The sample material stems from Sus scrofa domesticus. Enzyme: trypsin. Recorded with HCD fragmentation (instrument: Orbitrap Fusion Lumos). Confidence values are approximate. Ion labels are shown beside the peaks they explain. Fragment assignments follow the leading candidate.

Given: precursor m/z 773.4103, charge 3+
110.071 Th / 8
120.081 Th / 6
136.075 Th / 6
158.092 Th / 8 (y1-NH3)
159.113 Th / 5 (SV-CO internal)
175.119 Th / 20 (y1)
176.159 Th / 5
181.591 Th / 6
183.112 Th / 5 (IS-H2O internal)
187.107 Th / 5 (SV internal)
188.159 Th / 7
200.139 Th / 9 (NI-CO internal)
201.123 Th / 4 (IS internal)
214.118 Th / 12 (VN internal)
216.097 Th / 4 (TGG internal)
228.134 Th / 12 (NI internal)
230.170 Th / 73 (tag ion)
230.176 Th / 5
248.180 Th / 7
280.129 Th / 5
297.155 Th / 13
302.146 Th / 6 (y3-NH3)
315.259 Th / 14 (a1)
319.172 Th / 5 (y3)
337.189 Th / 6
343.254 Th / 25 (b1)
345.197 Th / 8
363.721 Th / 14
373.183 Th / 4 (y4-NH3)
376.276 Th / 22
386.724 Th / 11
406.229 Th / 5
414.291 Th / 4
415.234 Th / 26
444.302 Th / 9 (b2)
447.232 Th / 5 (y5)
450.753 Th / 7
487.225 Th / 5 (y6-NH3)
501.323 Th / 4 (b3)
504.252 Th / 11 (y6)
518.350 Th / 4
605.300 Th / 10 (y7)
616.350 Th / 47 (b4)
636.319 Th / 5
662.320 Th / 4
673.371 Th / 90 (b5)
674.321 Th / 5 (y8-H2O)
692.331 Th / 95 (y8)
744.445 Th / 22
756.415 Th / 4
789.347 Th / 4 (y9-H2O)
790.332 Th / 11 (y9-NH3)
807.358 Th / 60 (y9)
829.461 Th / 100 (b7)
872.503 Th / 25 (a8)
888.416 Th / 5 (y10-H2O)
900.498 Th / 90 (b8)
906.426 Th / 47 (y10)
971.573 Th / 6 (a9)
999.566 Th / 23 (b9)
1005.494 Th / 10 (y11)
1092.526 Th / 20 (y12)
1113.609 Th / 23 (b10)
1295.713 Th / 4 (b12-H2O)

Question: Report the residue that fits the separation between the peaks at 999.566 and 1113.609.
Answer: A gap of 114.043 fits asparagine (N), residue mass 114.043.

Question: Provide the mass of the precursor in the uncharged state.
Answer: In daltons, 2317.209, from (m/z − 1.00728) × 3.

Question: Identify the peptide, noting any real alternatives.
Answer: [TMT6plex]-LTGDGVGAVNISVVN[Deamidated]STGGAGSR
Assignment confidence: almost certain

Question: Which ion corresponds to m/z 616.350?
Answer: The ion b4 accounts for m/z 616.350: the first 4 residues (LTGD), charge 1+.

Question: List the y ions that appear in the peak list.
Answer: y1, y3, y5, y6, y7, y8, y9, y10, y11 and y12.

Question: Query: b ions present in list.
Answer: b1, b2, b3, b4, b5, b7, b8, b9 and b10.